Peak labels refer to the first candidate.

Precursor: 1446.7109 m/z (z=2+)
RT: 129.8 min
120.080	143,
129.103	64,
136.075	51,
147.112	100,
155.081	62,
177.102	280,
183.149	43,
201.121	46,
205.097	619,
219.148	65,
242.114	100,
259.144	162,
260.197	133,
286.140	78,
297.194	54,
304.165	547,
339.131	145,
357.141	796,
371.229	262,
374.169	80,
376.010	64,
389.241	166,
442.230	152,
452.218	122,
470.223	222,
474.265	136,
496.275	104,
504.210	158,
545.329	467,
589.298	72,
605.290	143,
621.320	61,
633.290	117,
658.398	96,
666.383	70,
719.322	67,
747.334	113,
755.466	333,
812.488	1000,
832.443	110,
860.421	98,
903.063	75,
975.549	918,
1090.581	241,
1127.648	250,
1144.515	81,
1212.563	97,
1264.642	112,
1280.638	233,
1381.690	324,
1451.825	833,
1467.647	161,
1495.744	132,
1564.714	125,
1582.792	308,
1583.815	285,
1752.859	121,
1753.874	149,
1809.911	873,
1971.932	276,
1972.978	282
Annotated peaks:
  147.11 y1 +K
  260.20 y2 +L
  389.24 y3 +E
  545.33 y5 +GV
  755.47 y7 +PL
  812.49 y8 +G
  975.55 y9 +Y
  1090.58 y10 +D
  1280.64 y11 +W(+3.99)
  1381.69 y12 +T
  1495.74 y13 +N
  1582.79 y14 +S
  1752.86 y16 +GL
  1809.91 y17 +G
  1972.98 y18 +Y
  205.10 b2 +GF
  304.17 b3 +V
  129.10 y1-18
  371.23 y3-18
  177.10 a2
  155.08 int PG
  242.11 int PGS
  286.14 int GVE
  357.14 int PGSD
  470.22 int PGSDI
  496.28 int PLGVE
  633.29 int PGSDIY
  120.08 immonium F
  136.08 immonium Y
  1753.87 y16 13C
Possible sequences: {"GFVFPGSDIYGGLSNTW(+3.99)DYGPLGVELK": "very likely"}
Modifications: oxidation to kynurenine on W17; Formula: C135H194N30O41; Precursor mass error: +1.9 ppm; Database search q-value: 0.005; Protein: Glycine--tRNA ligase (glyQS, P67034); Taxon: Staphylococcus aureus; Measured neutral mass: 2891.407 Da

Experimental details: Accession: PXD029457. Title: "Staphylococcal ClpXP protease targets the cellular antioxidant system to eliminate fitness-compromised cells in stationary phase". This sample is of Staphylococcus aureus origin. Enzyme: trypsin. The mass spectrometer was Orbitrap Fusion Lumos.